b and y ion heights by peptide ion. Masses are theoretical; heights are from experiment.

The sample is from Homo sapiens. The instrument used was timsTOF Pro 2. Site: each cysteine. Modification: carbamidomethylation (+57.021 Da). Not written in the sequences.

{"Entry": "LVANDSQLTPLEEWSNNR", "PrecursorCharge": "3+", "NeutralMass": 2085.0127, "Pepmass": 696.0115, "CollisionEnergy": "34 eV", "mass_to_charge": [289.16,403.20,490.24,572.77,623.30,676.32,728.36,805.36,841.44,934.40,942.49,1047.49,1144.54,1152.63,1245.59], "h": [571,719,999,732,591,227,250,321,585,354,361,207,454,84,194], "ion": ["y(2)","y(3)","y(4)","y(9)++","y(10)++","y(5)","b(7)","y(6)","b(8)","y(7)","b(9)","y(8)","y(9)","b(11)","y(10)"]}

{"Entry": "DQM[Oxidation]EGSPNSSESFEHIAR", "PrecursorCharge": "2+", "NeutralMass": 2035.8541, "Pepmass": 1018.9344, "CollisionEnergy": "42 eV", "mass_to_charge": [359.24,496.30,664.22,772.41,859.44,875.32,1162.55], "h": [677,611,999,549,377,178,189], "ion": ["y(3)","y(4)","b(6)","y(6)","y(7)","b(8)","y(10)"]}

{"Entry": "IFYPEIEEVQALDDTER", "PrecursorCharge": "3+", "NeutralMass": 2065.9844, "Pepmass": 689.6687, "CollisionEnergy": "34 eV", "mass_to_charge": [261.16,405.21,410.20,424.22,520.24,635.26,650.32,748.35,763.40,819.38,822.39,892.45,947.44,1021.49,1046.51,1120.56,1248.61], "h": [511,87,448,751,429,999,256,515,527,661,606,319,539,240,326,743,220], "ion": ["b(2)","y(3)","y(7)++","b(3)","y(4)","y(5)","b(5)","y(6)","b(6)","y(7)","y(14)++","b(7)","y(8)","b(8)","y(9)","b(9)","b(10)"]}

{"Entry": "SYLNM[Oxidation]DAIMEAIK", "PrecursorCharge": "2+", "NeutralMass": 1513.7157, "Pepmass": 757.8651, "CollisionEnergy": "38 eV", "mass_to_charge": [251.10,260.20,331.23,364.19,460.28,478.23,591.32,625.27,704.40,740.29,775.44,811.33,890.47,924.41,1037.50,1055.45,1151.54,1255.53,1264.63], "h": [332,390,595,593,351,495,999,207,472,177,941,230,453,74,214,156,488,188,253], "ion": ["b(2)","y(2)","y(3)","b(3)","y(4)","b(4)","y(5)","b(5)","y(6)","b(6)","y(7)","b(7)","y(8)","b(8)","y(9)","b(9)","y(10)","b(11)","y(11)"]}

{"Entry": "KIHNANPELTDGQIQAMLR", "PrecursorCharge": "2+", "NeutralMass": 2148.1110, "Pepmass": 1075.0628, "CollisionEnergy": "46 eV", "mass_to_charge": [379.25,419.24,490.28,493.29,564.33,618.34,678.37,1017.55,1118.60,1233.62,1471.76], "h": [460,397,999,930,617,529,220,504,245,313,274], "ion": ["b(3)","y(3)","y(4)","b(4)","b(5)","y(5)","b(6)","b(9)","b(10)","b(11)","y(13)"]}

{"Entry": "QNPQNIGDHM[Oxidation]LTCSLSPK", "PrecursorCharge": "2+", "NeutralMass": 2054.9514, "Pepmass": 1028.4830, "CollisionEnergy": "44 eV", "mass_to_charge": [331.20,531.31,691.34,695.35,905.48], "h": [799,903,896,999,644], "ion": ["y(3)","y(5)","y(6)","b(6)","y(8)"]}

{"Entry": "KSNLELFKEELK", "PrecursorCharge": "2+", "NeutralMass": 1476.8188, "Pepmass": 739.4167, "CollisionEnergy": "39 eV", "mass_to_charge": [260.20,330.18,389.24,518.28,572.30,646.38,685.39,793.45,832.46,906.53,960.55,1035.57,1218.64,1331.72,1349.73], "h": [682,642,357,785,937,558,999,691,125,272,687,450,526,196,259], "ion": ["y(2)","b(3)","y(3)","y(4)","b(5)","y(5)","b(6)","y(6)","b(7)","y(7)","b(8)","y(8)","b(10)","b(11)","y(11)"]}